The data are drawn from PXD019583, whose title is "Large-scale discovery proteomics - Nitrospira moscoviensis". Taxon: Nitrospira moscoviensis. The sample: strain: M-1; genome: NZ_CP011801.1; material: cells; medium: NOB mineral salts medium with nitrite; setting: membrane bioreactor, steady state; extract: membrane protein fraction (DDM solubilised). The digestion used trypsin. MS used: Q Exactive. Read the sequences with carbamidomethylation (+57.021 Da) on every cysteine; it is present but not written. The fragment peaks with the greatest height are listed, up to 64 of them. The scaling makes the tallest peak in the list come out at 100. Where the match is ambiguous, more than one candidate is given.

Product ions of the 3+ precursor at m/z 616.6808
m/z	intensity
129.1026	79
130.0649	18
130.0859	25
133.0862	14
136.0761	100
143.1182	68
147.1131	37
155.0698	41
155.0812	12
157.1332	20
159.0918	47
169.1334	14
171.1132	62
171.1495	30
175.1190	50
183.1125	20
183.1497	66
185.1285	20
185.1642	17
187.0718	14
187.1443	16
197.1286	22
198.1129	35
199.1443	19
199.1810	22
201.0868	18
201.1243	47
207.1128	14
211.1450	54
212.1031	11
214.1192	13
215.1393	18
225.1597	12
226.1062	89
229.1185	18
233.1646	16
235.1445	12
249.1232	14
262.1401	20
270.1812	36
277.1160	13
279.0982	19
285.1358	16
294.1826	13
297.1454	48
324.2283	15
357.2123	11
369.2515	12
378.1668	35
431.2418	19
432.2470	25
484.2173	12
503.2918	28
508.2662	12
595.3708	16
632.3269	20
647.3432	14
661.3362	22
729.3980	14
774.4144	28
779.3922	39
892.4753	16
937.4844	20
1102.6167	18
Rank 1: AVVVYDVPLLFEAGIDK
Conf.: almost certain, 99%
Close rivals: nothing close
Mods: none
Elemental formula: C88H138N18O25
Mass error: +6.8 ppm
Explained intensity: 36%
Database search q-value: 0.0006
Protein: Dephospho-CoA kinase (coaE, A0A0K2G924)
Protein positions: 109-125
Measured neutral mass: 1847.021 Da
Peaks accounted for:
129.1026	y1-H2O
130.0859	y1-NH3
136.0761	immonium Y
143.1182	a2
147.1131	y1
171.1132	b2
262.1401	y2
270.1812	b3
324.2283	int. PLL
357.2123	y3-H2O
369.2515	b4
378.1668	int. VYD
432.2470	y4
632.3269	y6
647.3432	b6
779.3922	y7
892.4753	y8
1102.6167	y10